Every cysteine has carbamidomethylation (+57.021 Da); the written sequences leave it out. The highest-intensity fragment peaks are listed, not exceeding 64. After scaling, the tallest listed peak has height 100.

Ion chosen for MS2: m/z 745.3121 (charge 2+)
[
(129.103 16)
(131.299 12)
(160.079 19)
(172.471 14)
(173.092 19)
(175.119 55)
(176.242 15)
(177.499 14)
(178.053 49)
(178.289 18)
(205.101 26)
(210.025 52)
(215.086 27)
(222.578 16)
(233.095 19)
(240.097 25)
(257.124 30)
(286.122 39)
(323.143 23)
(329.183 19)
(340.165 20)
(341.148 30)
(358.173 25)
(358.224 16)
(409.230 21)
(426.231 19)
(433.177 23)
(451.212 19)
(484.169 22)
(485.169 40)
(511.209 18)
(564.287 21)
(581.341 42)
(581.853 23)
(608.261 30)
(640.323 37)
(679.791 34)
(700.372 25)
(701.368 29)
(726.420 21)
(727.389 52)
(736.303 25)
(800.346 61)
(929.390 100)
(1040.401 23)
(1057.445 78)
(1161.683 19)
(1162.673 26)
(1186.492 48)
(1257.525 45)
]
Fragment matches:
y1 +R: 175.119
y6: 640.323
y7 +C: 800.346
y8 +E: 929.390
y9 +Q: 1057.445
y10 +E: 1186.492
y11 +A: 1257.525
y12^2 +T: 679.791
b2 +MT: 233.095
b4 +AE: 433.177
y3-NH3: 358.173
b2-H2O: 215.086
b3-H2O: 286.122
a2: 205.101
parent-H2O^2: 736.303
internal-TA: 173.092
Leading candidate: MTAEQECGHAAER
Reliability: 99%
Chemical formula: C57H92N20O23S2 | Calculated mass: 1488.6086 Da | Bond coverage: 8 of 12 | Protein match: Large ribosomal subunit protein mL63 (Mrpl57, Q9CQF8) | Location: 54-66 | Neutral mass: 1488.610 Da | Termini: one end was not made by the enzyme

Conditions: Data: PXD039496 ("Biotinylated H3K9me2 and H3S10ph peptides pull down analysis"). The sample derives from Mus musculus. Conditions of this sample: strain: EGFP-SSC cell line; material: spermatogonial stem cell lysate; time: 48 h differentiation co-culture; extract: biotin-streptavidin peptide pull-down, on-bead digest. The protease here was trypsin. Mass spectrometer used: Orbitrap Fusion Lumos. The software merged each recognised isotope cluster into one peak at charge 1.